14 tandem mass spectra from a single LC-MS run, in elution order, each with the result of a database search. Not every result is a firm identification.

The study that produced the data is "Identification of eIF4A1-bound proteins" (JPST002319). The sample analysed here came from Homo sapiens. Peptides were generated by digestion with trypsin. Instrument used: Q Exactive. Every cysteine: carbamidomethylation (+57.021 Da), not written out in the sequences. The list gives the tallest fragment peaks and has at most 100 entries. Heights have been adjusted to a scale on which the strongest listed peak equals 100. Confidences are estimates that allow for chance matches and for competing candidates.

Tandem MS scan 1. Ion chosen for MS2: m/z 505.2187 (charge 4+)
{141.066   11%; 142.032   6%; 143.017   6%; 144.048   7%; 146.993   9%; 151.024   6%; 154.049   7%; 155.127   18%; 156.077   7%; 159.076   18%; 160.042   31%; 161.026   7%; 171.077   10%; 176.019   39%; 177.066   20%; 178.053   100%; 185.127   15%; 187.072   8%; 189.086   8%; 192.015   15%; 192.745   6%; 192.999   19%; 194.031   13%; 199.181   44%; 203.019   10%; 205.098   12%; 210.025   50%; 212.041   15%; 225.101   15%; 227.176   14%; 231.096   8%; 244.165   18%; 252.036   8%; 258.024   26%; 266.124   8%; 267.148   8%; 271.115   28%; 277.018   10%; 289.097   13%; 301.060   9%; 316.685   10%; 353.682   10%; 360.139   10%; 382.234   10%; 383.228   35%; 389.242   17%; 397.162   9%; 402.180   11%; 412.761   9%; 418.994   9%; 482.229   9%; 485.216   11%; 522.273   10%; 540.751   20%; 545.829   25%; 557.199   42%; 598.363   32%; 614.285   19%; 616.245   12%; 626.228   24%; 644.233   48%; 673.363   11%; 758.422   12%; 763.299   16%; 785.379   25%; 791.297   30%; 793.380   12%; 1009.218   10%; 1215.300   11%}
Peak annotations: 644.233: b5, 557.199: b4, 791.297: b6, 626.228: b5-H2O, 540.751: y9++, 614.285: y10++, 155.127: y1, 793.380: y6, 353.682: y5++
Peptide call: CR[+10.0083]DDSFFGETSHNYHK[+8.0142] 0.80
Measured neutral mass: 2016.846 Da

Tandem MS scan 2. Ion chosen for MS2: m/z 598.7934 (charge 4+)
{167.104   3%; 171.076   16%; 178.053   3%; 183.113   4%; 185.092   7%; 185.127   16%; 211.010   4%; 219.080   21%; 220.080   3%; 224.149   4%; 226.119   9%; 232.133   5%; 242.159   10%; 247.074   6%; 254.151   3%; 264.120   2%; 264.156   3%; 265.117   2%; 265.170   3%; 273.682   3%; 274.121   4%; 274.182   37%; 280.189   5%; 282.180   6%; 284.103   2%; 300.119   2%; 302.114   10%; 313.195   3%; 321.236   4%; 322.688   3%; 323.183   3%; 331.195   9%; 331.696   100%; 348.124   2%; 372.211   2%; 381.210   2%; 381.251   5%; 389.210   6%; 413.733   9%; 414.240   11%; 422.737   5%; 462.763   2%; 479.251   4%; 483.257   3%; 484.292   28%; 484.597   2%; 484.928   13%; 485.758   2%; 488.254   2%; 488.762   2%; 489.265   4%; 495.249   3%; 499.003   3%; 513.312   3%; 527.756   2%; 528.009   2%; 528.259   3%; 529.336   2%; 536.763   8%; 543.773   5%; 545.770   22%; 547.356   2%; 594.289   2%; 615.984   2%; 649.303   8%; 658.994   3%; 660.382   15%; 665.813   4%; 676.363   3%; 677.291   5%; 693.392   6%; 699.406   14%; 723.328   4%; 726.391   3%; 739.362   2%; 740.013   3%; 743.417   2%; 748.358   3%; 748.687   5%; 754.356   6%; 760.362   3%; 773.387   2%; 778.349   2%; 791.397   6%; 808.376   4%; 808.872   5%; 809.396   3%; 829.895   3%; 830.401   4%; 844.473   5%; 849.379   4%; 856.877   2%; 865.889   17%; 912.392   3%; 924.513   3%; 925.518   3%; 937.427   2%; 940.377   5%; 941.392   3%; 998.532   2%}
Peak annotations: 331.696: y5++, 274.182: y4++, 865.889: b15++, 185.127: y1, 484.928: y12+++, 389.210: y6++, 282.180: y2, 808.872: b14++ isotope, 381.251: y3, 808.376: b14++, 760.362: y19+++, 323.183: y5-NH3++, 495.249: y8++, 676.363: internal PSLR[+10.0083]PD, 322.688: y5-H2O++, 381.210: internal DR[+10.0083]V, 547.356: y4, 856.877: b15-H2O++, 594.289: prec-H2O++++
Peptide call: LGDDEDR[+10.0083]EPSLR[+10.0083]PDDDR[+10.0083]VPR[+10.0083] 0.99
Calculated mass: 2391.1433 Da; Source protein: Eukaryotic translation initiation factor 3 subunit A (EIF3A, Q14152); Protein's organism: Homo sapiens; Measured neutral mass: 2391.144 Da

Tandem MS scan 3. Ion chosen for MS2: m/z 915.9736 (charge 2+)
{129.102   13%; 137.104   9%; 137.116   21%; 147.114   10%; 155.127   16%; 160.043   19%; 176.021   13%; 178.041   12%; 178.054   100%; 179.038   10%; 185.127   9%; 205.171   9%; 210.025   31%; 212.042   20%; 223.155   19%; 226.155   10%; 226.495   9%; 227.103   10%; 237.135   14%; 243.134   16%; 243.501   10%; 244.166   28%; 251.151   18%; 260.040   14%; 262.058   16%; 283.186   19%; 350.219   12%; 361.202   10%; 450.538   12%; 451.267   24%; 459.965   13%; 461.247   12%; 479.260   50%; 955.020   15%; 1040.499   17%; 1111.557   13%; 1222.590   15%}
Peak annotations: 479.260: b4, 451.267: a4, 137.116: y1-H2O, 283.186: y3, 1040.499: y10, 155.127: y1, 243.134: b2, 350.219: internal IVH, 461.247: b4-H2O
Peptide call: EIVHIQAGQCGNQIGAK[+8.0142] 0.45; EIVHLQAGQCGNQIGAK[+8.0142] 0.45
Measured neutral mass: 1829.933 Da

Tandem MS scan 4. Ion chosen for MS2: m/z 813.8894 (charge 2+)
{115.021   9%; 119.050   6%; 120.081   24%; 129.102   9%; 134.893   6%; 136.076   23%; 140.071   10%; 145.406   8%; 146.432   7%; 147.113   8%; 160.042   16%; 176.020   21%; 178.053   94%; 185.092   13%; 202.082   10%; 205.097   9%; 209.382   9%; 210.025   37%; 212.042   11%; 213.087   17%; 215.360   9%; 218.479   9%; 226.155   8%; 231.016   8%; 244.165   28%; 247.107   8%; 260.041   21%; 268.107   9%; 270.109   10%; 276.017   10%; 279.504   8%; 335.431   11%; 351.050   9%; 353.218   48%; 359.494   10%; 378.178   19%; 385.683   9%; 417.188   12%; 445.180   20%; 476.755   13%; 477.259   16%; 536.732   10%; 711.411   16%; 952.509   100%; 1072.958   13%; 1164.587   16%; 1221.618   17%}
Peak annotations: 952.509: y10, 353.218: y3, 120.081: F immonium, 445.180: b6-H2O, 1221.618: y13, 711.411: y7, 1164.587: y12, 476.755: y10++, 202.082: b3, 270.109: internal GPD
Peptide call: SGGGFGPDPGSGTTVPAR[+10.0083] 0.90
Calculated mass: 1625.7673 Da; Source protein: Sentrin-specific protease 3 (SENP3, Q9H4L4); Protein's organism: Homo sapiens; Measured neutral mass: 1625.764 Da

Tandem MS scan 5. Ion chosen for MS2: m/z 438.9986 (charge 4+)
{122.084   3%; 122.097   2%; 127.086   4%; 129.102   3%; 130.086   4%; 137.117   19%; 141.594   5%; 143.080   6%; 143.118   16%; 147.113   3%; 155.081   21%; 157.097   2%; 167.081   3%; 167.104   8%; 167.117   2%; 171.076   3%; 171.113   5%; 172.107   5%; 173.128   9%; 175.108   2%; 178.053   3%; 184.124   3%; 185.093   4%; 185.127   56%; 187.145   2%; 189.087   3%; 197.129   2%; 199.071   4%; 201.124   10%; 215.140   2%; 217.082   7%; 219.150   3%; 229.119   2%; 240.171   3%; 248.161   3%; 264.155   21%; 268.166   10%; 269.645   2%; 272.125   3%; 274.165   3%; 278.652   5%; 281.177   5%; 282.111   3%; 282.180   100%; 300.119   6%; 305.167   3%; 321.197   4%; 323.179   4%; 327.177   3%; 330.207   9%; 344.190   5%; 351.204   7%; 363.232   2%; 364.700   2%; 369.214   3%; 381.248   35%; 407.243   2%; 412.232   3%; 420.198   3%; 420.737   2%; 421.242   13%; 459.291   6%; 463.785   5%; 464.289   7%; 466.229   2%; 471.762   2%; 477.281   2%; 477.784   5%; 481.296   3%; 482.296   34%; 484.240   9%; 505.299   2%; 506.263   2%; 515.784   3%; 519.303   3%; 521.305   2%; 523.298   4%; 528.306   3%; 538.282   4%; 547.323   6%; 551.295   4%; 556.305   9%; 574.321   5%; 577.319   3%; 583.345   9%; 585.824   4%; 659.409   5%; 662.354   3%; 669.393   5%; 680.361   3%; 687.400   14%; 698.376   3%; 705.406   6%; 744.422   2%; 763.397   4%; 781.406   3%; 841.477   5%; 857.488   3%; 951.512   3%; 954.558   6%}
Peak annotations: 282.180: y2, 185.127: y1, 381.248: y3, 482.296: y4, 155.081: internal PG, 143.118: internal GL-CO, 687.400: b6, 421.242: b8++, 268.166: internal IPG, 201.124: internal TV, 484.240: internal PGLTD, 173.128: internal TV-CO, 556.305: b5-H2O, 583.345: y5, 217.082: internal TD, 464.289: y4-H2O, 459.291: b4, 954.558: b9, 141.594: y2++, 841.477: b8, 669.393: b6-H2O, 171.113: internal GL, 574.321: b5, 477.784: b9++, 659.409: a6, 585.824: b11++, 323.179: b3, 199.071: internal TD-H2O, 127.086: internal PG-CO, 528.306: b10++, 698.376: y6, 369.214: internal PGLT, 189.087: internal TD-CO, 781.406: y7-H2O, 412.232: b8-H2O++, 519.303: b10-H2O++, 305.167: b3-H2O, 951.512: y9-H2O, 680.361: y6-H2O, 215.140: internal LT, 167.117: y1-H2O, 229.119: internal DI, 187.145: internal LT-CO, 197.129: internal VP
Peptide call: K[+8.0142]GEK[+8.0142]DIPGLTDTTVPR[+10.0083] 0.99
Calculated mass: 1751.9628 Da; Source protein: Small ribosomal subunit protein eS6 (RPS6, P62753); Protein's organism: Homo sapiens; Measured neutral mass: 1751.965 Da

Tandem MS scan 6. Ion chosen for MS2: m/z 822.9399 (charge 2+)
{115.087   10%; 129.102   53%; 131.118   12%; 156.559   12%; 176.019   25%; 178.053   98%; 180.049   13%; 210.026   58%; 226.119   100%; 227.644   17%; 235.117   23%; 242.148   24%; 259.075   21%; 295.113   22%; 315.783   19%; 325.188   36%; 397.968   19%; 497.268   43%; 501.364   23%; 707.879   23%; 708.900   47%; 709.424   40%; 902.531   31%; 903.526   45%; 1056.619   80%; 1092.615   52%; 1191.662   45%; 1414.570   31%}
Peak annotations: 1056.619: y10, 497.268: y5, 709.424: y7, 325.188: b3-CH4SO, 242.148: b2
Peptide call: LQM[+15.9949]EAPHIIVGTPGR[+10.0083] 0.45
Measured neutral mass: 1643.865 Da

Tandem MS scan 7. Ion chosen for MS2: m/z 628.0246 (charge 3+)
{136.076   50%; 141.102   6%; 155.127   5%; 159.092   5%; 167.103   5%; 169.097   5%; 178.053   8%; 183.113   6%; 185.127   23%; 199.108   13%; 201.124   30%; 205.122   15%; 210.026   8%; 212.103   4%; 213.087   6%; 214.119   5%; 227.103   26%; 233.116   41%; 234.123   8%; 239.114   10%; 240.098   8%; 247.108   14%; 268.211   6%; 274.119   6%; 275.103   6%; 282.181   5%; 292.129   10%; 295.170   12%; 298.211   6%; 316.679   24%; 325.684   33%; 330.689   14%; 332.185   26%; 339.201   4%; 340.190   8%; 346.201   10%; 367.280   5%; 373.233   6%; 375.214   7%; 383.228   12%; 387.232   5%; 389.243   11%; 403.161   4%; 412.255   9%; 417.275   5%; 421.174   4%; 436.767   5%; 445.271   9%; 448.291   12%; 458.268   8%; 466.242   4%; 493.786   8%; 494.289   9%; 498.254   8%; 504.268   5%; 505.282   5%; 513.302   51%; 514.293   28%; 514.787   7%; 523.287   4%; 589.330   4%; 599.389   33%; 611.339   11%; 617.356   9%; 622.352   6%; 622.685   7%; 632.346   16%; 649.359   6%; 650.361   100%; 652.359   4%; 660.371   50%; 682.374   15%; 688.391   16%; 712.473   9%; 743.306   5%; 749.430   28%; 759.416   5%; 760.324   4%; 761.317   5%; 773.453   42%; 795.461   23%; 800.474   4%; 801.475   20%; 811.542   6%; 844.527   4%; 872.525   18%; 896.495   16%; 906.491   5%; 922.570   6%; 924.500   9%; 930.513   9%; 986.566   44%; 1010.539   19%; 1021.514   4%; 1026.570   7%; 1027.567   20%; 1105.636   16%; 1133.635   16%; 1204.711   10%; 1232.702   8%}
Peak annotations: 650.361: y5, 513.302: y4, 660.371: b6, 986.566: b9, 773.453: b7, 325.684: y5++, 749.430: y6, 316.679: y5-H2O++, 185.127: y1, 1010.539: y8, 872.525: b8, 1105.636: a10, 1133.635: b10, 632.346: y5-H2O, 896.495: y7, 330.689: b6++, 448.291: b4, 239.114: internal HT, 1204.711: a11, 412.255: y3, 494.289: b9++ isotope, 1232.702: b11, 493.786: b9++, 622.685: prec-NH3+++ isotope, 213.087: internal PD, 141.102: a2, 298.211: y2, 622.352: prec-NH3+++, 282.181: b3, 387.232: b7++, 436.767: b8++, 214.119: internal VN, 169.097: b2, 844.527: a8, 589.330: internal PIR[+10.0083]PD, 466.242: internal HTNL
Peptide call: APIR[+10.0083]PDIVNFVHTNLR[+10.0083] 0.99
Calculated mass: 1881.0488 Da; Source protein: Large ribosomal subunit protein uL4 (RPL4, P36578); Protein's organism: Homo sapiens; Measured neutral mass: 1881.052 Da

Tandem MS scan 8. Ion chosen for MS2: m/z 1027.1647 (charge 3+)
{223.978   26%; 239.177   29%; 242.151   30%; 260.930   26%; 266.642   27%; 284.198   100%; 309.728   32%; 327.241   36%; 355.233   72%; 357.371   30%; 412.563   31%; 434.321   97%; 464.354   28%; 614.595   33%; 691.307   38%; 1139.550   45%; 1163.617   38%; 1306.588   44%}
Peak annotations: 284.198: b3, 434.321: y3, 355.233: b4, 1306.588: y23++, 1163.617: y11, 327.241: a4, 242.151: internal ALG
Peptide call: GLLALGDYMNVQCHACIGGTNVGEDIR[+10.0083]K[+8.0142] 0.60
Measured neutral mass: 3078.472 Da

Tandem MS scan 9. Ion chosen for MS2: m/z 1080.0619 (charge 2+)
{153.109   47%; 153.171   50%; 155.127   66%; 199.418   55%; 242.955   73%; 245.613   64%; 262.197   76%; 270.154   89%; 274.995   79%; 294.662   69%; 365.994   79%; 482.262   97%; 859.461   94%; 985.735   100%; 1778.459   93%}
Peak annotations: 482.262: b4, 859.461: b7, 270.154: y2, 155.127: y1
Peptide call: VR[+10.0083]TDITYPAGFMDVISIDK[+8.0142] 0.60
Measured neutral mass: 2158.109 Da

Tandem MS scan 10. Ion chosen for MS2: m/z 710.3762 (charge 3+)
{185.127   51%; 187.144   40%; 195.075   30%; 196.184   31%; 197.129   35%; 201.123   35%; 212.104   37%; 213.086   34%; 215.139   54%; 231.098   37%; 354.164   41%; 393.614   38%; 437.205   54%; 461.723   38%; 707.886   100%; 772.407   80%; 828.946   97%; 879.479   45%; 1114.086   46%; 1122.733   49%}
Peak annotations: 707.886: y11++, 828.946: y13++, 772.407: y12++, 215.139: internal LT, 185.127: y1, 879.479: y14++, 354.164: b3-H2O, 187.144: internal LT-CO, 231.098: a2, 197.129: internal LT-H2O
Peptide call: EELTLEGIR[+10.0083]QFYINVER[+10.0083] 0.90
Calculated mass: 2128.1068 Da; Source protein: Eukaryotic initiation factor 4A-I (EIF4A1, P60842); Protein's organism: Homo sapiens; Measured neutral mass: 2128.107 Da

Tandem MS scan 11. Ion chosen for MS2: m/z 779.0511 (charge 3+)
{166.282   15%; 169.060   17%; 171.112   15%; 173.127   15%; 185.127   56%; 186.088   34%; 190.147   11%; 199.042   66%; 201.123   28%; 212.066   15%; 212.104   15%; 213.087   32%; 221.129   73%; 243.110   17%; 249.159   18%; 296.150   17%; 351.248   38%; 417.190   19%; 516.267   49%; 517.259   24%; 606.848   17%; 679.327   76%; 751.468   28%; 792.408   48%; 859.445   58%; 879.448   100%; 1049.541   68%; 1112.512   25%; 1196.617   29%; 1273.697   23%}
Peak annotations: 879.448: y7, 679.327: y5, 1049.541: y9, 185.127: y1, 516.267: y4, 792.408: y6, 186.088: b2, 213.087: internal PD, 1196.617: y10, 201.123: internal LS, 169.060: b2-NH3, 173.127: internal LS-CO, 212.104: internal NP, 171.112: internal LG
Peptide call: ANPDPNTCLGVFGLSLYTTER[+10.0083] 0.90
Calculated mass: 2334.1190 Da; Source protein: Transformer-2 protein homolog alpha (TRA2A, Q13595); Protein's organism: Homo sapiens; Measured neutral mass: 2334.131 Da

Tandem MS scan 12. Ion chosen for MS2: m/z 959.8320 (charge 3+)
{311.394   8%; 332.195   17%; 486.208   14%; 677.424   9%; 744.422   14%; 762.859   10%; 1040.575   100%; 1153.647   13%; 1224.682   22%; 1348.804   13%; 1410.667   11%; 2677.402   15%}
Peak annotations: 1040.575: y9, 1224.682: y11, 332.195: y2, 744.422: y6, 486.208: b7-H2O, 1153.647: y10
Peptide call: GGGGFGAGPGPGGLQSGQTIALPAQGLIEFR[+10.0083] 0.60
Measured neutral mass: 2876.474 Da

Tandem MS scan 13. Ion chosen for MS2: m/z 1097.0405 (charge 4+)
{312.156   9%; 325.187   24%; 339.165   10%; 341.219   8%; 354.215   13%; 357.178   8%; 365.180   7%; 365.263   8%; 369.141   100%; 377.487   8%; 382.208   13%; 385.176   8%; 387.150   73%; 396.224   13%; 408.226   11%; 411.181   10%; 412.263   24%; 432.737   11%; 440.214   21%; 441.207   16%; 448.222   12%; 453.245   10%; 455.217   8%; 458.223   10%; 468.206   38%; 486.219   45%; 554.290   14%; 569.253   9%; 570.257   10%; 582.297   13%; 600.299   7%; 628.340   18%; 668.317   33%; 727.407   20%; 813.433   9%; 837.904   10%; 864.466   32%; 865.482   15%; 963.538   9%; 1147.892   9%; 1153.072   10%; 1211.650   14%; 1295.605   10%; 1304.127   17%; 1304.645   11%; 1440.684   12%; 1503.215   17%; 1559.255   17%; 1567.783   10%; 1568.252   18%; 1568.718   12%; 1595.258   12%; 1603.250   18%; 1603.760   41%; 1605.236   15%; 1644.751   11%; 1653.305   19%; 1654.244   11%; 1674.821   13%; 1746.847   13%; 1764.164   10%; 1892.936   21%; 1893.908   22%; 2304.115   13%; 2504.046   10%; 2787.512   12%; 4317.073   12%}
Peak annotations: 369.141: b3-H2O, 387.150: b3, 486.219: b4, 1603.760: y29++ isotope, 468.206: b4-H2O, 668.317: b6-H2O, 864.466: y8, 325.187: internal PQV, 412.263: y4, 1893.908: y35++, 1892.936: y17, 727.407: y7, 628.340: y6, 1603.250: y29++, 1503.215: y27++, 1211.650: y11, 1674.821: y15, 396.224: internal LGPQ, 382.208: internal GPQV, 432.737: y8++, 339.165: internal EQV-H2O, 837.904: y15++, 411.181: internal CHI, 458.223: a4, 963.538: y9, 357.178: internal EQV, 341.219: internal QVI
Peptide call: EEQVISLGPQVAEGENVFGVCHIFASFNDTFVHVTDLSGK[+8.0142] 0.90
Calculated mass: 4384.1202 Da; Source protein: Small ribosomal subunit protein uS11 (RPS14, P62263); Protein's organism: Homo sapiens; Measured neutral mass: 4384.133 Da

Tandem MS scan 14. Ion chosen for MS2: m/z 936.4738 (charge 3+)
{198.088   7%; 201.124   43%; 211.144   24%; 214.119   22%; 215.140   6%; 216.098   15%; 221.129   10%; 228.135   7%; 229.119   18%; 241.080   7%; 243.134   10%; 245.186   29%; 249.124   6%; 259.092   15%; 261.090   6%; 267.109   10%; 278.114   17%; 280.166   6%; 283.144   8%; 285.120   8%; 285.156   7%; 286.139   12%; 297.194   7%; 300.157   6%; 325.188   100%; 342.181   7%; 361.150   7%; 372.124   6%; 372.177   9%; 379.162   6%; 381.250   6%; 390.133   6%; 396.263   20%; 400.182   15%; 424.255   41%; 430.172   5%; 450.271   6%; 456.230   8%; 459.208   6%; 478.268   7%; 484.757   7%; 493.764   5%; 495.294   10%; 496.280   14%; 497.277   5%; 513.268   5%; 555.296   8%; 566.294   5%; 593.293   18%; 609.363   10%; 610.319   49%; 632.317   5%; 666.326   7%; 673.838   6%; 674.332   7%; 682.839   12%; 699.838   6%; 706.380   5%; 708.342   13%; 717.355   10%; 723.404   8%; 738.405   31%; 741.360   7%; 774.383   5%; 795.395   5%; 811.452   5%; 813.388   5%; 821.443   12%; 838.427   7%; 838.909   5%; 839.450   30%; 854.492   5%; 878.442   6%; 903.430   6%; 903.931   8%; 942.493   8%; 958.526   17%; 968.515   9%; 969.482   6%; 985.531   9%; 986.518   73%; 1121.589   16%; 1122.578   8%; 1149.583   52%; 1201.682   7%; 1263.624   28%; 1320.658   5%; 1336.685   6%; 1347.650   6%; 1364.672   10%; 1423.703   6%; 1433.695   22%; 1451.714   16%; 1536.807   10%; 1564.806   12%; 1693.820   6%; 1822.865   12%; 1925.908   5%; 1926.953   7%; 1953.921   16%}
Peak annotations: 325.188: internal PLN, 986.518: b8, 1149.583: b9, 610.319: internal PLNVAD, 424.255: internal PLNV, 738.405: b6, 839.450: b7, 245.186: y2, 1263.624: b10, 1433.695: b12-H2O, 958.526: a8, 1451.714: b12, 1953.921: b16, 1121.589: a9, 400.182: internal NVAD, 496.280: b4, 1822.865: b15, 682.839: b11++, 1564.806: b13, 821.443: b7-H2O, 286.139: internal VAD, 717.355: b12-H2O++, 1364.672: b11, 609.363: b5, 495.294: internal PLNVA, 968.515: b8-H2O, 985.531: y9, 372.177: internal IEE, 903.931: b15-NH3++ isotope, 456.230: internal MPLN, 478.268: b4-H2O, 361.150: internal YNT-H2O, 674.332: b11-NH3++, 285.156: internal NVA, 484.757: b8-H2O++, 838.427: b14-H2O++, 673.838: b11-H2O++, 459.208: internal DIET, 390.133: internal EEM, 215.140: b2, 300.157: internal ADL, 381.250: b3, 969.482: b8-NH3, 1693.820: b14, 1347.650: b11-NH3, 1336.685: a11, 379.162: internal YNT, 903.430: b15-NH3++, 372.124: internal EEM-H2O, 1423.703: a12, 493.764: b8++, 854.492: y8, 632.317: b10++, 566.294: b9-H2O++, 838.909: b14-NH3++, 774.383: b13-NH3++, 811.452: a7
Peptide call: TLR[+10.0083]DIETFYNTSIEEMPLNVADLI 0.99
Calculated mass: 2806.3974 Da; Source protein: Eukaryotic initiation factor 4A-I (EIF4A1, P60842); Protein's organism: Homo sapiens; Measured neutral mass: 2806.400 Da